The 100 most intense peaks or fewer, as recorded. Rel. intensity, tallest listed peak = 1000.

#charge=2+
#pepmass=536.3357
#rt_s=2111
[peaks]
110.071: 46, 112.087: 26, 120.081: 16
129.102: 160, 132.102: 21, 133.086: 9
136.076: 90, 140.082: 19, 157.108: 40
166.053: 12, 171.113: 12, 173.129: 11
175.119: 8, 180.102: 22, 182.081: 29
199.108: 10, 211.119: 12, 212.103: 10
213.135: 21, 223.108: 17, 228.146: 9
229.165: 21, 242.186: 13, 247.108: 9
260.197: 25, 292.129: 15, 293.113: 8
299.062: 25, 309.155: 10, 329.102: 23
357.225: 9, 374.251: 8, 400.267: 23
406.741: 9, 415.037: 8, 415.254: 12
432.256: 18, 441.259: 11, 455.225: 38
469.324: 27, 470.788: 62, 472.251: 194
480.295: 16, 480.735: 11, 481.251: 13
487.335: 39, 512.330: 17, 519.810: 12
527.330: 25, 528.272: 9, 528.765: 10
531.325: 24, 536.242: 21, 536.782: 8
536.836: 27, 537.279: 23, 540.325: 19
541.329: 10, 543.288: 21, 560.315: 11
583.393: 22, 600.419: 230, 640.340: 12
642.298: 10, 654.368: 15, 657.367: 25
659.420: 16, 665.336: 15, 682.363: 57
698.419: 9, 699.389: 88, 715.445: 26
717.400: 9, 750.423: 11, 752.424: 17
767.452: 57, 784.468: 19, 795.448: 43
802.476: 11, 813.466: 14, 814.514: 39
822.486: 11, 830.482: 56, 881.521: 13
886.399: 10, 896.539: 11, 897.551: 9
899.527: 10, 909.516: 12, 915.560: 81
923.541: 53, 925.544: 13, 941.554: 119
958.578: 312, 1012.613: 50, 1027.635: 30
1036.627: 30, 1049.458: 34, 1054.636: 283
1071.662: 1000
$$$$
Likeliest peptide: RTVDARLKL
Probability correct: 0.99
Monoisotopic mass: 1070.6560 Da
Mass error: +0.8 ppm
Explained intensity: 48%
Backbone bonds with an ion: 8 of 8
Organism: Homo sapiens
Measured neutral mass: 1070.657 Da
Identified fragments: y1 = 132.102, y2 = 260.197, y5 = 600.419, y6 = 715.445, y7 = 814.514, y8 = 915.560, b3 = 357.225, b4 = 472.251, b5 = 543.288, b6 = 699.389, b7²⁺ = 406.741, b8²⁺ = 470.788, y2-H2O = 242.186, y5-NH3 = 583.393, y6-NH3 = 698.419, b4-NH3 = 455.225, b6-NH3 = 682.363, b7-NH3 = 795.448, b8-NH3 = 923.541, p-H2O²⁺ = 527.330, p = 1071.662, internal-ARLK = 469.324, immonium R-NH3 = 112.087

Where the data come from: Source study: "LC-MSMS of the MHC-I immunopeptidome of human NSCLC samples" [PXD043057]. Sampled organism(s): Homo sapiens. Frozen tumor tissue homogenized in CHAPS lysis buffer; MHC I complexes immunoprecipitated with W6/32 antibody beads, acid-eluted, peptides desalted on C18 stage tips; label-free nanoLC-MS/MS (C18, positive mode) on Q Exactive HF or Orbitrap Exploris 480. Experimental condition: material: lung tumor tissue; clinical group: non-small cell lung carcinoma; extract: MHC class I immunoprecipitation (W6/32), eluted peptides. The peptides were not produced by a protease digestion step.